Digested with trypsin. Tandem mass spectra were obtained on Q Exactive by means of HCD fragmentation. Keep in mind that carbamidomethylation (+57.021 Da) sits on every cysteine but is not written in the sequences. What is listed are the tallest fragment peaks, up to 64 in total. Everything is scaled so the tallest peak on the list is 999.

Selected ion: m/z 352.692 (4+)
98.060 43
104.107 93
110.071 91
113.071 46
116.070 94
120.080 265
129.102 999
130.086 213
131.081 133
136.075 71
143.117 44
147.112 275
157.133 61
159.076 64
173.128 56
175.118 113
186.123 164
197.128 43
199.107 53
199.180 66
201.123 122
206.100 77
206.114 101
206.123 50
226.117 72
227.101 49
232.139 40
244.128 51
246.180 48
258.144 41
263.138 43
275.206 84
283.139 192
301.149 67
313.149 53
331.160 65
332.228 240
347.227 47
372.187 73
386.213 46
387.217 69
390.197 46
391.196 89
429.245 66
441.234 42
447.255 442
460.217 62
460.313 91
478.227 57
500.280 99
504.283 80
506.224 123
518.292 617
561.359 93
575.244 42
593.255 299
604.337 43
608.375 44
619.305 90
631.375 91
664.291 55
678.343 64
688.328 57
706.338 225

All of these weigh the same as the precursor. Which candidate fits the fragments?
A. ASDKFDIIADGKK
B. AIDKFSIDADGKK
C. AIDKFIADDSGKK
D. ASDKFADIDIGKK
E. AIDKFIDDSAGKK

A: ASDKFDIIADGKK. b and y ions matched: 8 for A, 5 for B, 3 for C, 4 for D and 3 for E.

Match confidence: firm
Peak assignments: 120.080 -> immonium F, 129.102 -> y1-H2O, 130.086 -> y1-NH3, 131.081 -> a2, 147.112 -> y1, 159.076 -> b2, 275.206 -> y2, 301.149 -> internal DGK, 313.149 -> internal SDK-H2O, 331.160 -> internal SDK, 332.228 -> y3, 372.187 -> internal ADGK, 391.196 -> internal DKF, 429.245 -> y4-H2O, 447.255 -> y4, 478.227 -> internal SDKF, 500.280 -> y5-H2O, 504.283 -> internal KFDI, 506.224 -> internal DKFD, 518.292 -> y5, 631.375 -> y6, 664.291 -> b6